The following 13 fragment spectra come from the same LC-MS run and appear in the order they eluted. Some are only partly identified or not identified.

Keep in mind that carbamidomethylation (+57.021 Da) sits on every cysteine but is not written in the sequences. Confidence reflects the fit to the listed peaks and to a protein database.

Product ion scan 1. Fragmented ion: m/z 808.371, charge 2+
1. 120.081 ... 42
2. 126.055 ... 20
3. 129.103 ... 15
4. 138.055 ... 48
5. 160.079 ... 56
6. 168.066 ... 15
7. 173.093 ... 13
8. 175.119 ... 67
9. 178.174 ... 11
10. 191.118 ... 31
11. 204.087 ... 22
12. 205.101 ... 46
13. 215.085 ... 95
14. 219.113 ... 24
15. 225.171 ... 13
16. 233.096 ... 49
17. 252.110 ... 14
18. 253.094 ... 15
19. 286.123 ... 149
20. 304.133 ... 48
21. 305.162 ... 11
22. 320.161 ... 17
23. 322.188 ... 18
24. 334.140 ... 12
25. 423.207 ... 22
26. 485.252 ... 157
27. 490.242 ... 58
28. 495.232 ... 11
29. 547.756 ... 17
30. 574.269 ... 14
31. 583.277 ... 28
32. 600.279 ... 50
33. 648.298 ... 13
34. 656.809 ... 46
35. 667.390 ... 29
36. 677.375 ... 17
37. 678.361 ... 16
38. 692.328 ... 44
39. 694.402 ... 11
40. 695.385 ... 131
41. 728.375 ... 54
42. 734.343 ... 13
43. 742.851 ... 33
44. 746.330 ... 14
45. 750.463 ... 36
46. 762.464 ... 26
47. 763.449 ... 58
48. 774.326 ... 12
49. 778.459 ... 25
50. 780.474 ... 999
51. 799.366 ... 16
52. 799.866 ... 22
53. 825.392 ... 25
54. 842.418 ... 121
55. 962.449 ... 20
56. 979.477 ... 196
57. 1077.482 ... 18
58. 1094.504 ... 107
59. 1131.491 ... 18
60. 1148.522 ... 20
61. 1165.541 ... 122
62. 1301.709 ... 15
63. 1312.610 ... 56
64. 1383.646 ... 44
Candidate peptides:
#1 MTAFADHNKDYFR (prob. 99%)
Theoretical neutral mass: 1614.7249 Da
Cleavage: one end was not made by the enzyme
Annotated peaks:
175.119,y1
322.188,y2
485.252,y3
600.279,y4
728.375,y5
842.418,y6
979.477,y7
490.242,y7^2+
1094.504,y8
547.756,y8^2+
1165.541,y9
583.277,y9^2+
1312.610,y10
656.809,y10^2+
1383.646,y11
692.328,y11^2+
742.851,y12^2+
233.096,b2
304.133,b3
774.326,b7
1131.491,b10
305.162,y2-NH3
825.392,y6-NH3
962.449,y7-NH3
1077.482,y8-NH3
1148.522,y9-NH3
574.269,y9-H2O^2+
648.298,y10-NH3^2+
734.343,y12-NH3^2+
215.085,b2-H2O
286.123,b3-H2O
205.101,a2
746.330,a7
799.366,p-H2O^2+
799.866,p-NH3^2+
173.093,int. TA
191.118,int. AF-CO
219.113,int. AF
252.110,int. HN
253.094,int. DH
320.161,int. TAF
334.140,int. FAD
495.232,int. DHNK
120.081,Imm-F

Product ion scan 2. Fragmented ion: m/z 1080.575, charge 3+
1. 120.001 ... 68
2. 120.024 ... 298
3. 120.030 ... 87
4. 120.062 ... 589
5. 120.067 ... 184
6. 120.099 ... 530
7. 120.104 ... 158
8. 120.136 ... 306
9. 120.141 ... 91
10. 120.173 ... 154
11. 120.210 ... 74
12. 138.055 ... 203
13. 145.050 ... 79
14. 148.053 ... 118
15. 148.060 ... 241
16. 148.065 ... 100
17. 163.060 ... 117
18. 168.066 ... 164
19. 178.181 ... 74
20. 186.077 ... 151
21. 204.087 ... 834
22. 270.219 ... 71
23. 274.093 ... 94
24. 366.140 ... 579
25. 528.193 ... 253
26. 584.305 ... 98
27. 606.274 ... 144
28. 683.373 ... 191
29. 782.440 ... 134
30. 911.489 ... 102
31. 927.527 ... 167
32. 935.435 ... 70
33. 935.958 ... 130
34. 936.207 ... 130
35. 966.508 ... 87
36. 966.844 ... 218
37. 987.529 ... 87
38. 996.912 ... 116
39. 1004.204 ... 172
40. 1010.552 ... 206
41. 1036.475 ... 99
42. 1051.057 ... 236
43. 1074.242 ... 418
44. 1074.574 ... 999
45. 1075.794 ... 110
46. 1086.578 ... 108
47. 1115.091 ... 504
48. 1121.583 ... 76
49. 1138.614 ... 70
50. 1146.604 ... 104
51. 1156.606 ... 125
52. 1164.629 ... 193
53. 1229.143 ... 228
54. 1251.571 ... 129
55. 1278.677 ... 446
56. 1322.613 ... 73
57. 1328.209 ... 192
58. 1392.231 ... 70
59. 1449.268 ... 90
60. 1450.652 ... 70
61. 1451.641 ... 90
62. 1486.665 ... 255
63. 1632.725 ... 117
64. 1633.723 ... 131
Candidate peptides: unidentified

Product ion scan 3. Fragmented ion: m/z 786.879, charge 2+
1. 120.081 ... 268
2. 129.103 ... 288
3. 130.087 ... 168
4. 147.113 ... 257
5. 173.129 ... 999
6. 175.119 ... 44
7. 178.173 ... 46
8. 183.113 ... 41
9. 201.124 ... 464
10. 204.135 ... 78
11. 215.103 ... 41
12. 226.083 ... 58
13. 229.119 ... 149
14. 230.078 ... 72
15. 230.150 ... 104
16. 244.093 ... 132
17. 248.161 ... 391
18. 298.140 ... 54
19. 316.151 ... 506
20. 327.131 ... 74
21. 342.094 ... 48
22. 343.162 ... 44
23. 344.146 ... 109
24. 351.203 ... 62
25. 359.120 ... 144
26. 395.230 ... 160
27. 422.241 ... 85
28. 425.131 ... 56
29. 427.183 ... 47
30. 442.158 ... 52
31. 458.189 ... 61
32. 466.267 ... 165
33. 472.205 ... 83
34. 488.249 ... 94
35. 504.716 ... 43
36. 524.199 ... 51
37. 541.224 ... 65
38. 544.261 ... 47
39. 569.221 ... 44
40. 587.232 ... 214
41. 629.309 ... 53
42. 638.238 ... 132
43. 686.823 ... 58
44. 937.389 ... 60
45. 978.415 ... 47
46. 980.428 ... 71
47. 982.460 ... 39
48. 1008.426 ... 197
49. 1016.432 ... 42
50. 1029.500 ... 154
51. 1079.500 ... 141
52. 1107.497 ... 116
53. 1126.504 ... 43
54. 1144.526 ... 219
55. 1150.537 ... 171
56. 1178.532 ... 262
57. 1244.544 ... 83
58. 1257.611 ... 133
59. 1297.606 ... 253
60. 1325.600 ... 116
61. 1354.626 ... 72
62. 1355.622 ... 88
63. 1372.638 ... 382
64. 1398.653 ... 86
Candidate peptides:
#1 TVDLDNEQAVAFTK with a sodium ion in place of a proton (+21.982 Da); the site is not settled (prob. 90%)
Annotated peaks:
147.113,y1
248.161,y2
395.230,y3
466.267,y4
1029.500,y9
1144.526,y10
1257.611,y11
629.309,y11^2+
1372.638,y12
686.823,y12^2+
201.124,b2
316.151,b3
544.261,b5
937.389,b8
1008.426,b9
1107.497,b10
1178.532,b11
1325.600,b12
129.103,y1-H2O
130.087,y1-NH3
230.150,y2-H2O
1354.626,y12-H2O
1355.622,y12-NH3
183.113,b2-H2O
298.140,b3-H2O
173.129,a2
980.428,a9
1079.500,a10
1150.537,a11
1297.606,a12
215.103,int. VD
229.119,int. DL
230.078,int. DN
343.162,int. LDN
344.146,int. DLD
458.189,int. DLDN
120.081,Imm-F

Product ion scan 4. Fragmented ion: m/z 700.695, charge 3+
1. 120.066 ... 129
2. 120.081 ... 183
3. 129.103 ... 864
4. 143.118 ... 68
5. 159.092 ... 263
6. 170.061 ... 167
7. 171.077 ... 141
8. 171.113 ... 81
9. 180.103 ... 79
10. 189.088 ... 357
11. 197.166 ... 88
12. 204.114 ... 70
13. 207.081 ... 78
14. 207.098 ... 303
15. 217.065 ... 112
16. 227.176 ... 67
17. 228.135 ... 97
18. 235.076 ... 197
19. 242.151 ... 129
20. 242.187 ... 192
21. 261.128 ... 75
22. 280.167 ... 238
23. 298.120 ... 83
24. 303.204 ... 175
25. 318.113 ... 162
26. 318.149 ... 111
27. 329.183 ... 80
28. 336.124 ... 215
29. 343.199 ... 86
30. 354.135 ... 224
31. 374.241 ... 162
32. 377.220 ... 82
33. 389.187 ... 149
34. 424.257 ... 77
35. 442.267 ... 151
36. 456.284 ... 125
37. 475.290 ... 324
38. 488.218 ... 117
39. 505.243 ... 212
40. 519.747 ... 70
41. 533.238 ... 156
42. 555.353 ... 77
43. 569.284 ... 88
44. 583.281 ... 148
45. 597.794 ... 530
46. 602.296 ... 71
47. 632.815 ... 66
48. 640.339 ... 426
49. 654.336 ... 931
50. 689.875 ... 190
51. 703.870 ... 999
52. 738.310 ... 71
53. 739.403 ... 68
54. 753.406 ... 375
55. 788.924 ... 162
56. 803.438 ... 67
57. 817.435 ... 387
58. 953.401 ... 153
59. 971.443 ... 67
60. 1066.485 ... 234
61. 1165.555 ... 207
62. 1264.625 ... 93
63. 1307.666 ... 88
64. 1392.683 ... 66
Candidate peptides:
#1 KLPETGTHDSAGLVVAGLM(+15.99)ST (prob. 99%)
Theoretical neutral mass: 2099.0569 Da
Cleavage: one end was not made by the enzyme
Annotated peaks:
120.066,y1
207.098,y2
354.135,y3
242.187,b2
569.284,b11^2+
597.794,b12^2+
1307.666,b13
654.336,b13^2+
703.870,b14^2+
753.406,b15^2+
788.924,b16^2+
817.435,b17^2+
189.088,y2-H2O
336.124,y3-H2O
143.118,int. GL-CO
171.113,int. GL
207.081,int. M(+15.99)S-CO
217.065,int. M(+15.99)S-H2O
228.135,int. VAG
235.076,int. M(+15.99)S
242.151,int. AGL
261.128,int. LM(+15.99)
318.149,int. GLM(+15.99)
329.183,int. SAGL
389.187,int. AGLM(+15.99)

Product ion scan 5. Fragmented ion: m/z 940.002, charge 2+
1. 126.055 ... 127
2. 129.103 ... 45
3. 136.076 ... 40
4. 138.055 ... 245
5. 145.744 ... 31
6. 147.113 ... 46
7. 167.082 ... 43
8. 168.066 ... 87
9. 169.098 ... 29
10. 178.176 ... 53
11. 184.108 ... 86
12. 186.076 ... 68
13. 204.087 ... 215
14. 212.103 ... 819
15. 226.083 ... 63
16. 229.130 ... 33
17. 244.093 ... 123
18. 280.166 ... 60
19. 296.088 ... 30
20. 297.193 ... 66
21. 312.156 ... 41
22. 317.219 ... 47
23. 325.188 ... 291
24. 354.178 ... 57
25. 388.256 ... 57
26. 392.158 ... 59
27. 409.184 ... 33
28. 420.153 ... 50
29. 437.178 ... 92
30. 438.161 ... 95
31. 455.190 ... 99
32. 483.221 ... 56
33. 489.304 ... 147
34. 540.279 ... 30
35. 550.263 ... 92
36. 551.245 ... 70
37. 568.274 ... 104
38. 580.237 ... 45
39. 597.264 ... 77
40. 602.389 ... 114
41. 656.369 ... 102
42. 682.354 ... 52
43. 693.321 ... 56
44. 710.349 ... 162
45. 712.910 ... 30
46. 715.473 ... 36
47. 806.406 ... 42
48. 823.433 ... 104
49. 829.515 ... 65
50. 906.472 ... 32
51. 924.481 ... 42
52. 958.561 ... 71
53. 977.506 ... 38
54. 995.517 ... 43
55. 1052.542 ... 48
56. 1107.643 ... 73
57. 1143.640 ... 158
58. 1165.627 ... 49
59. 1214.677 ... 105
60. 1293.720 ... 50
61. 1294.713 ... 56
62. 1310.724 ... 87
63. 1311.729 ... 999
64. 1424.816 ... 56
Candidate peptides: no peptide assigned

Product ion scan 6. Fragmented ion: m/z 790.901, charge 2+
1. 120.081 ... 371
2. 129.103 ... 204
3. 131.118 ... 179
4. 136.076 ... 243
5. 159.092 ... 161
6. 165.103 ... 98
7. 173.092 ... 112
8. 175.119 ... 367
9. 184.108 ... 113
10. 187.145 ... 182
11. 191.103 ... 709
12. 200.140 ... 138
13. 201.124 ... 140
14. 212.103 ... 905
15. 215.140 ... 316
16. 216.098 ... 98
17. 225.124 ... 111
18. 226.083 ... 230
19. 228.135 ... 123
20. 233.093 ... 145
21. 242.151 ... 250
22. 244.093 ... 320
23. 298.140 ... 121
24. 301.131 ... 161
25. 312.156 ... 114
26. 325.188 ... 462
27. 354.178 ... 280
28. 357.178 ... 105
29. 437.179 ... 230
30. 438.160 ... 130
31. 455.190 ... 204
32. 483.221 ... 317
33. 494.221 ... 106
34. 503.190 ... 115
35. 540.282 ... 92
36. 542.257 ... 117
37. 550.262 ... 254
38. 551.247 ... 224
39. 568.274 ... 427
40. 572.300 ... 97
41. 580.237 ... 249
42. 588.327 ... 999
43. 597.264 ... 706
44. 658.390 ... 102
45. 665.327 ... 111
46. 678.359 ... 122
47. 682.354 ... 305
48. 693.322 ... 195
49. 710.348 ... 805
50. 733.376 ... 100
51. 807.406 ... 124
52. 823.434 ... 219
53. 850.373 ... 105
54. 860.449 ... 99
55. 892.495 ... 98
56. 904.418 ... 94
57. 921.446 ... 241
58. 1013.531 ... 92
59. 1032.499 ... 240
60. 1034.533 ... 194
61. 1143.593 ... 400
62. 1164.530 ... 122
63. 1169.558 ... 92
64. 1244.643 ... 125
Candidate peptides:
#1 ENPNLPAGQENIITA (prob. 99%)
Theoretical neutral mass: 1579.7842 Da
Cleavage: one end was not made by the enzyme
Annotated peaks:
191.103,y2
1013.531,y10
244.093,b2
455.190,b4
568.274,b5
665.327,b6
921.446,b9
1164.530,b11
173.092,y2-H2O
226.083,b2-H2O
437.179,b4-H2O
438.160,b4-NH3
550.262,b5-H2O
551.247,b5-NH3
904.418,b9-NH3
216.098,a2
540.282,a5
325.188,int. PNL
354.178,int. PAGQ
357.178,int. ENI
483.221,int. PAGQE
597.264,int. PAGQEN

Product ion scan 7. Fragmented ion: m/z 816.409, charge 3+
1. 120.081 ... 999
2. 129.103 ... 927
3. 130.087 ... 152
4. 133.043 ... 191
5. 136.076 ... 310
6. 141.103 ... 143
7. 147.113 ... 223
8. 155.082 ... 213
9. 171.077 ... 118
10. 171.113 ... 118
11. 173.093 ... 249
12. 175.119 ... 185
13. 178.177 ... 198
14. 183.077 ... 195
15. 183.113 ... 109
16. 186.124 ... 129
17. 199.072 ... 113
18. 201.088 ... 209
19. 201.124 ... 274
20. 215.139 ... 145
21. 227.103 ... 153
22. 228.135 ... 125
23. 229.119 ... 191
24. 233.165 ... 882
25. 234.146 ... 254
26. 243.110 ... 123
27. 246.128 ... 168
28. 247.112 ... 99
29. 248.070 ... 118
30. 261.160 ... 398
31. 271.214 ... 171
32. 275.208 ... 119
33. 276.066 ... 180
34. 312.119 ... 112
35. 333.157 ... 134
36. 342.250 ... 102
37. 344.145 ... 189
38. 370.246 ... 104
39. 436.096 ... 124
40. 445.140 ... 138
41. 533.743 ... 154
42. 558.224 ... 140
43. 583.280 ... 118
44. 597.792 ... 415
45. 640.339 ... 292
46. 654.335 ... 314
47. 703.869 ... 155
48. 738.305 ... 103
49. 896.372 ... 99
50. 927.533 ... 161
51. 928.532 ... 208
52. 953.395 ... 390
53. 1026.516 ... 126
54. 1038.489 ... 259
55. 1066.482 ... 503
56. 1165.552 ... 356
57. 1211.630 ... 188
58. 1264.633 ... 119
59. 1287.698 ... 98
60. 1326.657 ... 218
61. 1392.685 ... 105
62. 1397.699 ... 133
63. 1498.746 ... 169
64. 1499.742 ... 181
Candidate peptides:
#1 FLLDDMTITAN(+0.98)GKTYASDDVKK (prob. 90%)
Theoretical neutral mass: 2446.1938 Da
Annotated peaks:
147.113,y1
275.208,y2
1026.516,y9
1211.630,y11
1326.657,y12
1397.699,y13
1498.746,y14
261.160,b2
129.103,y1-H2O
130.087,y1-NH3
233.165,a2
344.145,int. LDD
120.081,Imm-F
136.076,Imm-Y
1499.742,y14 13C

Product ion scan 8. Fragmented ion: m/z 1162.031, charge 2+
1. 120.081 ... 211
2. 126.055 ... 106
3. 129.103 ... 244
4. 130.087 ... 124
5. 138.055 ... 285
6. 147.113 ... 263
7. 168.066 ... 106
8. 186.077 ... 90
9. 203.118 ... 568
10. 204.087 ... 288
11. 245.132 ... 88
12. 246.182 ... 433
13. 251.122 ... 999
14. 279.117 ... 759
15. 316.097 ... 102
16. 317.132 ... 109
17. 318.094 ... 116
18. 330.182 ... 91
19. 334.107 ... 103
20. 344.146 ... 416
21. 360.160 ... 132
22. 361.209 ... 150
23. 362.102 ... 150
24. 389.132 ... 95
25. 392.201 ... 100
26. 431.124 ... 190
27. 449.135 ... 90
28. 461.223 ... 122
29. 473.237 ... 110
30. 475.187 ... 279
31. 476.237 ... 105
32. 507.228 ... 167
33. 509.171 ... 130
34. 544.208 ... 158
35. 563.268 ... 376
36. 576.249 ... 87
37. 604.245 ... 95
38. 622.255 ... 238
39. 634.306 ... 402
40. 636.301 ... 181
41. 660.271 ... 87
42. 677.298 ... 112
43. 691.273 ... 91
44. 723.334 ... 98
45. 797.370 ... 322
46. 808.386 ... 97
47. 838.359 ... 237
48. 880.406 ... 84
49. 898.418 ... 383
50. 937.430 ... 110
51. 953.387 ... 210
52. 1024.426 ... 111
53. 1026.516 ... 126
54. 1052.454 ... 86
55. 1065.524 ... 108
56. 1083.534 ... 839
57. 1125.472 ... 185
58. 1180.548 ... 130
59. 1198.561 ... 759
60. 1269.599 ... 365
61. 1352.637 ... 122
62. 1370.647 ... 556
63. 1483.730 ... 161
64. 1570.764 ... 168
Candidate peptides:
#1 FMLDDMSITAN(+0.98)GKTYASDDVK (prob. 99%)
Theoretical neutral mass: 2322.0396 Da
Annotated peaks:
147.113,y1
246.182,y2
361.209,y3
476.237,y4
563.268,y5
634.306,y6
797.370,y7
898.418,y8
1026.516,y9
1083.534,y10
1198.561,y11
1269.599,y12
1370.647,y13
1483.730,y14
1570.764,y15
279.117,b2
392.201,b3
507.228,b4
622.255,b5
129.103,y1-H2O
130.087,y1-NH3
880.406,y8-H2O
1065.524,y10-H2O
1180.548,y11-H2O
1352.637,y13-H2O
604.245,b5-H2O
251.122,a2
245.132,int. ML
316.097,int. DMS-H2O
318.094,int. SDD
334.107,int. DMS
344.146,int. LDD
360.160,int. MLD
362.102,int. DDM
389.132,int. ASDD
449.135,int. DDMS
475.187,int. MLDD
120.081,Imm-F

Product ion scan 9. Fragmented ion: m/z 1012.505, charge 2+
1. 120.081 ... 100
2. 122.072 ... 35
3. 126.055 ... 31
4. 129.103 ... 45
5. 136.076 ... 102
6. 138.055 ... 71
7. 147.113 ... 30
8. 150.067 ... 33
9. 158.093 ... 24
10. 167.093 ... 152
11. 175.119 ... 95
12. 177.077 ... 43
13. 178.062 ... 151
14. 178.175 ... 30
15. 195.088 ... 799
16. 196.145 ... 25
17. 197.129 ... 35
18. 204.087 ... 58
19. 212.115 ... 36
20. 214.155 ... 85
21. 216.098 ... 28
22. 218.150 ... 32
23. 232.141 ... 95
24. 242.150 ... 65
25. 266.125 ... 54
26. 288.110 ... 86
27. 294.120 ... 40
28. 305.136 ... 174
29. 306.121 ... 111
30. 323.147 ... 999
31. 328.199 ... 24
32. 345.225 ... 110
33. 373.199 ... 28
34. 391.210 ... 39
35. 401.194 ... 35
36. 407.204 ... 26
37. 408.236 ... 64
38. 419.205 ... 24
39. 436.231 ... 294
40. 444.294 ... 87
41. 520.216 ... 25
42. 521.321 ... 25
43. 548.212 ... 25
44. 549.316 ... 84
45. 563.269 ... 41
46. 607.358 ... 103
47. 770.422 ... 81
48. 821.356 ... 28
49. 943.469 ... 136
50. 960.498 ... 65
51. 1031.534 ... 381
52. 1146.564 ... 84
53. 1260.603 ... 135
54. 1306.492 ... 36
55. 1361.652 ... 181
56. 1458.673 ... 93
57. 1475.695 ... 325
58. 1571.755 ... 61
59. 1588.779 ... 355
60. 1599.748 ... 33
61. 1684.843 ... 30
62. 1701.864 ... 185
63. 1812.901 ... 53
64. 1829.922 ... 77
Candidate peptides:
#1 GHQILNTNDAW(+3.99)YYVLGR (prob. 90%)
Theoretical neutral mass: 2022.9912 Da
Annotated peaks:
175.119,y1
232.141,y2
345.225,y3
444.294,y4
607.358,y5
770.422,y6
960.498,y7
1031.534,y8
1146.564,y9
1260.603,y10
1361.652,y11
1475.695,y12
1588.779,y13
1701.864,y14
1829.922,y15
195.088,b2
323.147,b3
436.231,b4
549.316,b5
158.093,y1-NH3
328.199,y3-NH3
943.469,y7-NH3
1458.673,y12-NH3
1571.755,y13-NH3
1684.843,y14-NH3
1812.901,y15-NH3
177.077,b2-H2O
305.136,b3-H2O
306.121,b3-NH3
419.205,b4-NH3
167.093,a2
408.236,a4
521.321,a5
214.155,int. QI-CO
216.098,int. NT
242.150,int. QI
266.125,int. HQ
136.076,Imm-Y

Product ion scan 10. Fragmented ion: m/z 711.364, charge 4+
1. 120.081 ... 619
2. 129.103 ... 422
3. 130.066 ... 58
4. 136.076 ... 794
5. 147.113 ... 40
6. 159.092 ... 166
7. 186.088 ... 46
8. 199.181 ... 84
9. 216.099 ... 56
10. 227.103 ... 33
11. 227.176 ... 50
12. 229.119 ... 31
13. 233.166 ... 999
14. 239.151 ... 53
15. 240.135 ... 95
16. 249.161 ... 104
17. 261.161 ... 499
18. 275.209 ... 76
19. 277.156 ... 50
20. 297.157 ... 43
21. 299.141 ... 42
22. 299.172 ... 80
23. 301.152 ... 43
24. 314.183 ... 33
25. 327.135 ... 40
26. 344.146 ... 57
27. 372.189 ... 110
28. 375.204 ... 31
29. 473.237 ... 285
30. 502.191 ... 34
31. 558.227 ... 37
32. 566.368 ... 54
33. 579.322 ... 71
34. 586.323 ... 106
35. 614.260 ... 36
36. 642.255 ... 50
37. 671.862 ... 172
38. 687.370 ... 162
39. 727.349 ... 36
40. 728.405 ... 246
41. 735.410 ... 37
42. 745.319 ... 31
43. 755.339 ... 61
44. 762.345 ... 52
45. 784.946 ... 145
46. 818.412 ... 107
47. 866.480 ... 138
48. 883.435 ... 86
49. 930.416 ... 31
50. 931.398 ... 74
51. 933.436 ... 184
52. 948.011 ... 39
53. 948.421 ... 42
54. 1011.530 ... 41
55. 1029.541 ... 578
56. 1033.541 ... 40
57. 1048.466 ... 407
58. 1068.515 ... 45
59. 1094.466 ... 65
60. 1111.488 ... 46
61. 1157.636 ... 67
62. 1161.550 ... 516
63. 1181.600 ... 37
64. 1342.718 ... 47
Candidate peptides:
#1 FLNTNGDWYYILGQKPED(-18.01)GGGFLKK (prob. 70%)
#2 FLNTNGDWYYILGQKPE(-18.01)DGGGFLKK (prob. 10%)
The site of the modification is ambiguous.
Annotated peaks for the first candidate:
147.113,y1
275.209,y2
1029.541,y10
1157.636,y11
579.322,y11^2+
1342.718,y13
671.862,y13^2+
728.405,y14^2+
784.946,y15^2+
866.480,y16^2+
948.011,y17^2+
261.161,b2
375.204,b3
762.345,b7
948.421,b8
1111.488,b9
129.103,y1-H2O
1011.530,y10-H2O
745.319,b7-NH3
930.416,b8-H2O
931.398,b8-NH3
1094.466,b9-NH3
233.166,a2
186.088,int. GQ
199.181,int. IL-CO
216.099,int. NT
227.103,int. PE
227.176,int. IL
249.161,int. YI-CO
277.156,int. YI
299.141,int. YY-CO
299.172,int. LGQ
314.183,int. GQK
327.135,int. YY
120.081,Imm-F
136.076,Imm-Y
159.092,Imm-W

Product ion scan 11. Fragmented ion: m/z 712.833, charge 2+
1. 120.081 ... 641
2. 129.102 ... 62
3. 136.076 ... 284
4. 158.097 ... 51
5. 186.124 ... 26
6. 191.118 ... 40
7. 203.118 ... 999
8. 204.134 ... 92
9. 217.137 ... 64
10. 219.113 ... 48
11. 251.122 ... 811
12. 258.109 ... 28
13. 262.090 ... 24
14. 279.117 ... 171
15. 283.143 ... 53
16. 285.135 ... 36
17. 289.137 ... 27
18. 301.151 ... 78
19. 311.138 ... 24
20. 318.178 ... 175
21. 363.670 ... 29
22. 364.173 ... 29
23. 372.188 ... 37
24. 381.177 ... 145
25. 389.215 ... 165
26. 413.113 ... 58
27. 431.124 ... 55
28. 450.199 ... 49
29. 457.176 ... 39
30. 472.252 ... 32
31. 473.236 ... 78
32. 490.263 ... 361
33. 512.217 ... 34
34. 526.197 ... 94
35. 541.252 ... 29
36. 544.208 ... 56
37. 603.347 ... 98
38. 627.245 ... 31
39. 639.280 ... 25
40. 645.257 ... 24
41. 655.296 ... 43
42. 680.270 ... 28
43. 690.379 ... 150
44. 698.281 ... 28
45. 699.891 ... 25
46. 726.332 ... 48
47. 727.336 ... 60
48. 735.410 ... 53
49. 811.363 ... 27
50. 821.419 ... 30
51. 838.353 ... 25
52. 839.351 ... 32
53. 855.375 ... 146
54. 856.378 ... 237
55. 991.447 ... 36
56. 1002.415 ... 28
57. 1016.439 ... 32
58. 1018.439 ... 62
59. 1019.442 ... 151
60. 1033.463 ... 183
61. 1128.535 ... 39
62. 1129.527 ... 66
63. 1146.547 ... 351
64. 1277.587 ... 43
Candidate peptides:
#1 FMLDD(-18.01)MSITANGK (prob. 45%)
#2 FMLD(-18.01)DMSITANGK (prob. 45%)
The site of the modification is ambiguous.
Annotated peaks for the first candidate:
204.134,y2
318.178,y3
389.215,y4
490.263,y5
603.347,y6
690.379,y7
821.419,y8
1033.463,y10
1146.547,y11
1277.587,y12
279.117,b2
129.102,y1-H2O
186.124,y2-H2O
301.151,y3-NH3
372.188,y4-NH3
472.252,y5-H2O
473.236,y5-NH3
1016.439,y10-NH3
1128.535,y11-H2O
1129.527,y11-NH3
1018.439,b9-H2O
251.122,a2
431.124,int. DD(-18.01)MS
457.176,int. MLDD(-18.01)
120.081,Imm-F

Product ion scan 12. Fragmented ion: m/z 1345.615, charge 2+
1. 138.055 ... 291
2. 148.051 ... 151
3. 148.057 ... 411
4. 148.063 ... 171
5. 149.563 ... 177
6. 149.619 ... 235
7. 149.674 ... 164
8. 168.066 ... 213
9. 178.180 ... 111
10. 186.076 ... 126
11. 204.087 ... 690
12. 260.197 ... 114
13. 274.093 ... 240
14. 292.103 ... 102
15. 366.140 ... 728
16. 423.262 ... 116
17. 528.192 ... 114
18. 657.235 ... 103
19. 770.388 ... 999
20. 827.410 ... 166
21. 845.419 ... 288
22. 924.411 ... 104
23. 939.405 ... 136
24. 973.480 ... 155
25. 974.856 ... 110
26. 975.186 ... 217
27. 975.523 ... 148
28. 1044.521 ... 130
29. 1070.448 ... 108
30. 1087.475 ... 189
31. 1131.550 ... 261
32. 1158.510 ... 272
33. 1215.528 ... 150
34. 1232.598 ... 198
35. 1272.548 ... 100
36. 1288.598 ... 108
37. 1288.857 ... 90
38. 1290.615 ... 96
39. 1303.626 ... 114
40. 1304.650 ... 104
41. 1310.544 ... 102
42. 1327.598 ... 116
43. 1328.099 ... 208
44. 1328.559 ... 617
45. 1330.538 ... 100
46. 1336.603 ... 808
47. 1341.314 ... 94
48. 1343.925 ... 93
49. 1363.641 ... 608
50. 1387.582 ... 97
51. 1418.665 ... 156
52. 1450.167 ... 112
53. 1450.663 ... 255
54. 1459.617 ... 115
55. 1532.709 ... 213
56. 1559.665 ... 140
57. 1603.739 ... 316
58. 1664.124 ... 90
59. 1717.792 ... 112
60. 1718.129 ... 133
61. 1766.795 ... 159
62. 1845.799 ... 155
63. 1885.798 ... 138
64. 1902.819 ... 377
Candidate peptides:
#1 IFNFGTDEYANDATSAQGW(+15.99)YYLK (prob. 70%)
Annotated peaks:
260.197,y2
423.262,y3
845.419,y6
973.480,y7
1044.521,y8
1131.550,y9
1232.598,y10
1303.626,y11
1418.665,y12
1532.709,y13
1603.739,y14
1766.795,y15
1215.528,y21^2+
924.411,b8
1087.475,b9
1158.510,b10
1272.548,b11
1387.582,b12
1559.665,b14
1845.799,b17
1902.819,b18
1070.448,b9-NH3
1885.798,b18-NH3
1336.603,p-H2O^2+

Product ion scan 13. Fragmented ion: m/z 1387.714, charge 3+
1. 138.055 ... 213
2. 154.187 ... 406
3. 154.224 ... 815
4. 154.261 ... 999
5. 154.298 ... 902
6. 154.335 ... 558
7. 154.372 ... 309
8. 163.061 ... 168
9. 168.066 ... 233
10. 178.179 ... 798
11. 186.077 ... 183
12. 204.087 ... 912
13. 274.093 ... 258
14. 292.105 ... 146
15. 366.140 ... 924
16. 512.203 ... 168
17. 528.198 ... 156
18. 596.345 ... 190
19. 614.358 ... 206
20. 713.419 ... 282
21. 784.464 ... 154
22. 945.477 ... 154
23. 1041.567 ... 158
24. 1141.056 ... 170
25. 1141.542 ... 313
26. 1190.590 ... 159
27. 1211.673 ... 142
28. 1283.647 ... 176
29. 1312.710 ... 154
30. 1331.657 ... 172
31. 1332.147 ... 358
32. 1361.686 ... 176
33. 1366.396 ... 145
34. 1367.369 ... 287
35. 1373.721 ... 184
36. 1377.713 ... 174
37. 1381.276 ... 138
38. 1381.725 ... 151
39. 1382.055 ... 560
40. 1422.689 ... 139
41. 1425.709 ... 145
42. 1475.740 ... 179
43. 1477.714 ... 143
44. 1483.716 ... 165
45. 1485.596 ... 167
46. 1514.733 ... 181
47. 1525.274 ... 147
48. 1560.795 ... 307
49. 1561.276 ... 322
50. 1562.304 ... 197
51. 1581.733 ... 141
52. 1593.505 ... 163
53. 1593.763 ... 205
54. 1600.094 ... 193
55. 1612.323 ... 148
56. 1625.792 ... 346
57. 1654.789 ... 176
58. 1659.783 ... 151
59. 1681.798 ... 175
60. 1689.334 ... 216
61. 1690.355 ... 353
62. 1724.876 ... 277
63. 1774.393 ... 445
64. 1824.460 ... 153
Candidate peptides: unassigned

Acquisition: Proteolysis was carried out with trypsin. The spectra come from Orbitrap Fusion Lumos, and fragmentation was by HCD.